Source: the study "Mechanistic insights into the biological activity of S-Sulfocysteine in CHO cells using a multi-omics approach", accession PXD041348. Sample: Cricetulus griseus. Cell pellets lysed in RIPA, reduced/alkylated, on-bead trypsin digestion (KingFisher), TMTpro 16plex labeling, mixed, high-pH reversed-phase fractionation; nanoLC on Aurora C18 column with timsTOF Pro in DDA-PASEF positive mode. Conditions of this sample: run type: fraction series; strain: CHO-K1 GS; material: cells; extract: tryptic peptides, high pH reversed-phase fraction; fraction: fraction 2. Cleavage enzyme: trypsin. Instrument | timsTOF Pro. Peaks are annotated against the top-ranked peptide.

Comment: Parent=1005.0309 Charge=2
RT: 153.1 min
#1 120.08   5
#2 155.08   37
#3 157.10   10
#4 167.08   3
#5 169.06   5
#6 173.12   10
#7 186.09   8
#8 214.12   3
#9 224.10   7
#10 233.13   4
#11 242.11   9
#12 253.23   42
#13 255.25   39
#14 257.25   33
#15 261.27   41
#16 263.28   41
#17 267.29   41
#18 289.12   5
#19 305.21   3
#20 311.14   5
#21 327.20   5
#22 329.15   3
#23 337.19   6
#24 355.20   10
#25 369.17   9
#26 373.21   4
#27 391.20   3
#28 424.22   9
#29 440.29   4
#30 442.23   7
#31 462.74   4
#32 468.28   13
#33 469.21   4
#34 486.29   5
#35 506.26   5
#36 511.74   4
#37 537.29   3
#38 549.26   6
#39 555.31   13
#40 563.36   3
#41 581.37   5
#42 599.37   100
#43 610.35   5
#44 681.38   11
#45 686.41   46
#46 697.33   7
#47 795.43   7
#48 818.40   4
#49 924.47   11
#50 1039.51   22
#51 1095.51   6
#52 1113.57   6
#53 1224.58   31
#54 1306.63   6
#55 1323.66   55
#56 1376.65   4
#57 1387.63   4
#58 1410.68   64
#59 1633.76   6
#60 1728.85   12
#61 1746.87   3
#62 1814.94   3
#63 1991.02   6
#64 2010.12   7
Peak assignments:
| m/z | ion |
|---|---|
| 599.37 | y6 |
| 686.41 | y7 +S |
| 610.35 | b3 +[TMTpro]-ASF |
| 681.38 | b4 +A |
| 795.43 | b5 +N |
| 924.47 | b6 +E |
| 1039.51 | b7 +D |
| 1224.58 | b9 +GQ |
| 1323.66 | b10 +V |
| 1410.68 | b11 +S |
| 581.37 | y6-H2O |
| 1306.63 | b10-NH3 |
| 1633.76 | b14-H2O |
| 1746.87 | b15-H2O |
| 155.08 | internal-PG |
| 224.10 | internal-SPG-H2O |
| 242.11 | internal-SPG |
| 355.20 | internal-PGSL |
| 468.28 | internal-PGSLL |
| 120.08 | imm. F |
Likeliest peptide: [TMTpro]-ASFANEDGQVSPGSLLL
Confidence: 0.99
Not ruled out: none
Error: +1.7 ppm
Intensity explained: 50%
Bond coverage: 8 of 16
Specificity: one end was not made by the enzyme